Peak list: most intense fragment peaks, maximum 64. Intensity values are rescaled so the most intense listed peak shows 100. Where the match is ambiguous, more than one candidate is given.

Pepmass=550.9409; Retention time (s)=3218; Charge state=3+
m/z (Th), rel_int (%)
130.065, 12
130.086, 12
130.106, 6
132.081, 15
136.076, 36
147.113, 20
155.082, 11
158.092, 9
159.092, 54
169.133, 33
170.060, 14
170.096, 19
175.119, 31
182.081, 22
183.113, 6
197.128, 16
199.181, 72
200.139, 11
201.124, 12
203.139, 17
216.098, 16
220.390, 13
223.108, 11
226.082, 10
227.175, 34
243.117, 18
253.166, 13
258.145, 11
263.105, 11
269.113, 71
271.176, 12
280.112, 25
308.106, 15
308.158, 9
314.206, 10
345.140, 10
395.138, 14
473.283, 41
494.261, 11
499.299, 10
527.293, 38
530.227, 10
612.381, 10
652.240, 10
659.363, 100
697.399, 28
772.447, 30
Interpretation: C[+57.0215]FSQENIIWANLR
Confidence: 99%
Modified residues: carbamidomethylation on C1
Monoisotopic mass: 1649.7984 Da
Error: +1.5 ppm
Share of listed intensity explained: 34%
Backbone bonds with an ion: 7 of 12
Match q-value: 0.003
Protein's organism: Equus caballus
Precursor neutral mass: 1649.801 Da
Termini: one end was not made by the enzyme
Order taken from the database: C1-F2, Q4-E5, N6-I7, A10-L12
Assigned peaks: 158.092: y1-NH3; 159.092: imm W; 175.119: y1; 271.176: y2-NH3; 280.112: a2; 308.106: b2; 345.140: int. SQE; 395.138: b3; 473.283: y4; 652.240: b5; 659.363: y5; 772.447: y6

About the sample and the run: Sample: Equus caballus. Sample details: material: synovial fluid; health: osteochondrosis; extract: ProteoMiner low-abundance protein enrichment, on-bead tryptic digest. The digesting enzyme was trypsin. Acquisition instrument: Q Exactive.